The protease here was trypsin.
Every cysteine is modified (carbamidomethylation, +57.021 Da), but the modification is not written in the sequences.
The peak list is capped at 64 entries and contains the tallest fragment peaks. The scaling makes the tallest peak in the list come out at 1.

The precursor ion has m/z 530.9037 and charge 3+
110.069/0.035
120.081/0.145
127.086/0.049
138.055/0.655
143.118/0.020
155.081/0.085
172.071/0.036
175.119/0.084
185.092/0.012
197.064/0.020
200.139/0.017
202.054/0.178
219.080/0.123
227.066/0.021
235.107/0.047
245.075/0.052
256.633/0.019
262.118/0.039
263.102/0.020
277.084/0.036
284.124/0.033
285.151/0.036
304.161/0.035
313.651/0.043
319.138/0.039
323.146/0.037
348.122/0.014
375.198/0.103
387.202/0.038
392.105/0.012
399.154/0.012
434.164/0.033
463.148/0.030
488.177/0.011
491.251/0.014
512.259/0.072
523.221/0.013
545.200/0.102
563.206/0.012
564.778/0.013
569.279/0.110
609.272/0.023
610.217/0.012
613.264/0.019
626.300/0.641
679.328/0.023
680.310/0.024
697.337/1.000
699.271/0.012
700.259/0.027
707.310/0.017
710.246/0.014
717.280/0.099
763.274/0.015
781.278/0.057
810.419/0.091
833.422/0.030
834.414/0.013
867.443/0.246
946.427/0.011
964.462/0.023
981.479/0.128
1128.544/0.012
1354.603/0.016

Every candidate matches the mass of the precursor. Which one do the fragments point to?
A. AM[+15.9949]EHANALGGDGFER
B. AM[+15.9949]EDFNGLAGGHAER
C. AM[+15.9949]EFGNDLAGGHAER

Option B: AM[+15.9949]EDFNGLAGGHAER. Counting the matched b and y ions gives 5 for A, 20 for B and 13 for C.

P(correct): 99%
Assignments: H immonium = 110.069; F immonium = 120.081; b2-CH4SO = 155.081; internal NG = 172.071; y1 = 175.119; b2 = 219.080; internal ED-H2O = 227.066; internal DF-CO = 235.107; internal ED = 245.075; y4++ = 256.633; internal FN = 262.118; internal DF = 263.102; internal M[+15.9949]E = 277.084; b3-CH4SO = 284.124; y2 = 304.161; y6++ = 313.651; internal FNG = 319.138; internal AGGH = 323.146; b3 = 348.122; y3 = 375.198; b4-CH4SO = 399.154; internal DFNG = 434.164; b4 = 463.148; y10++ = 491.251; y4 = 512.259; y11++ = 564.778; y5 = 569.279; y6-NH3 = 609.272; b5 = 610.217; y6 = 626.300; y7-H2O = 679.328; y7-NH3 = 680.310; y7 = 697.337; b7-CH4SO = 717.280; b7-H2O = 763.274; b7 = 781.278; y8 = 810.419; y9 = 867.443; y10-NH3 = 964.462; y10 = 981.479; y11 = 1128.544; y13-H2O = 1354.603